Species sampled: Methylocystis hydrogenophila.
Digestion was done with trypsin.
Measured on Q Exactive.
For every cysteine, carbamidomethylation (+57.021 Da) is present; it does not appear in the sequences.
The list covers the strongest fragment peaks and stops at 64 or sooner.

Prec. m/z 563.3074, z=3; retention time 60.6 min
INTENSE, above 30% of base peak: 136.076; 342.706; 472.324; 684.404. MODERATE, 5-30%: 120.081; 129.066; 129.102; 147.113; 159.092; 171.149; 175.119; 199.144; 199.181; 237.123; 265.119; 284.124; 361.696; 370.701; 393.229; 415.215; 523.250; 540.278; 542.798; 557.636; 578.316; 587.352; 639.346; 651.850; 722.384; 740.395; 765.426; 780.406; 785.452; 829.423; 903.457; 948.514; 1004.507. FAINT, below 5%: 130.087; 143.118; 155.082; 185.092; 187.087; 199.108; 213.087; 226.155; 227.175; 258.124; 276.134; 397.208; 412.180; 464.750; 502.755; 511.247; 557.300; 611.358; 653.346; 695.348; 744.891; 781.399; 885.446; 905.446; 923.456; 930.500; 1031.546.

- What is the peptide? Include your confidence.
  KPEANVTYTPDALLR
Certainty: very strong, 99%

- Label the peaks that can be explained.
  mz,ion
136.076,imm Y
175.119,y1
185.092,PD-28 internal
199.108,TP internal
199.181,LL-28 internal
213.087,PD internal
226.155,b2
227.175,LL internal
237.123,TY-28 internal
265.119,TY internal
284.124,PDA internal
342.706,y6^2
361.696,b7-18^2
370.701,b7^2
393.229,y7^2
397.208,PDAL internal
412.180,PEAN internal
472.324,y4
502.755,b9^2
523.250,b5-17
540.278,b5
557.300,parent-18^3
587.352,y5
639.346,b6
684.404,y6
722.384,b7-18
740.395,b7
780.406,y14^2
785.452,y7
885.446,b8-18
903.457,b8
930.500,y8-18
948.514,y8
1004.507,b9
1031.546,y9-18

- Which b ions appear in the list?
  b2, b5, b6, b7, b8 and b9.

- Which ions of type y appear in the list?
  y1, y4, y5, y6, y7, y8 and y14.

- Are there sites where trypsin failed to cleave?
  None were missed.

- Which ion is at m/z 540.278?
  m/z 540.278 corresponds to b5, i.e. the first 5 residues (KPEAN), charge 1+.